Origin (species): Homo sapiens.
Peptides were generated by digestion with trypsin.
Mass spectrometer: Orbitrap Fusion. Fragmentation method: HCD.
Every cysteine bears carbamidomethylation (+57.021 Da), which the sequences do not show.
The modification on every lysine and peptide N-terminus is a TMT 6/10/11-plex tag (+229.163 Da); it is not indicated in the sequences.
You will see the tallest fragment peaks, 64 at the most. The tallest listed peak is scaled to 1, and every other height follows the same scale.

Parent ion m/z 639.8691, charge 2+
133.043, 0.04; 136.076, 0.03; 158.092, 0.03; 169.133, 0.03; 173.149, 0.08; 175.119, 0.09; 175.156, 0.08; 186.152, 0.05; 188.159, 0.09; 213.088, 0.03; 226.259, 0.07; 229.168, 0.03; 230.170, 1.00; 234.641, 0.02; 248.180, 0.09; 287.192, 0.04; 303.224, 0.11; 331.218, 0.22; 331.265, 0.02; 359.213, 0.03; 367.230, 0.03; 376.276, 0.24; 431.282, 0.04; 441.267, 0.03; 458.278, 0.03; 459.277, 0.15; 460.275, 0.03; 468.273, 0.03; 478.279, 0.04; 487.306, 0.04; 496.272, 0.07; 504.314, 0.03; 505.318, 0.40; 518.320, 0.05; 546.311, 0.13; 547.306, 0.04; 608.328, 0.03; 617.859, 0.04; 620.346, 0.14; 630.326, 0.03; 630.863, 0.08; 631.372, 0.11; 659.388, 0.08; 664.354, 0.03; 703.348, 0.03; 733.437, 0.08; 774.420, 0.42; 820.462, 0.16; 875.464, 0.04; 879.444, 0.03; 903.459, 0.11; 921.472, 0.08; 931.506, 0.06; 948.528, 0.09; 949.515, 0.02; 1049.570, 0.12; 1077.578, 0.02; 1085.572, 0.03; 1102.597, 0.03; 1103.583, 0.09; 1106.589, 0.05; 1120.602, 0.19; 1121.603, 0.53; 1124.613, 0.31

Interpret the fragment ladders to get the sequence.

The precursor is at m/z 639.8691, its charge is 2+, and its neutral mass is 1277.724 Da.

y ions, from the C-terminus, starting at water plus a proton (19.018):
y1 376.276: +357.258 = K(+229.16)
y2 505.318: +129.042 = E
y3 620.346: +115.028 = D
y5 820.462: +200.116 = perhaps L/I + S, or T + V (order unknown)
y6 948.528: +128.066 = Q
The gap from the last y ion to the whole peptide (MH+) is 330.20, which corresponds to T with the terminal +229.16

b ions: N-terminus first, starting mass one proton (1.007):
b1 331.218: +330.211 = T with the terminal +229.16
b2 459.277: +128.059 = Q
b3 546.311: +87.034 = S
b4 659.388: +113.077 = L/I
b5 774.420: +115.032 = D
b6 903.459: +129.039 = E
Last b ion to MH+ minus water: 357.26 = K(+229.16)

Sequence matched: TQSLDEK (theoretical mass 1277.723 Da). These steps cannot tell L from I.

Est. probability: 99%
Annotation:
230.170 → intact tag
303.224 → a1
331.218 → b1
376.276 → y1
431.282 → a2
441.267 → b2-H2O
459.277 → b2
487.306 → y2-H2O
505.318 → y2
546.311 → b3
620.346 → y3
630.863 → p-H2O++
659.388 → b4
774.420 → b5
820.462 → y5
875.464 → a6
903.459 → b6
948.528 → y6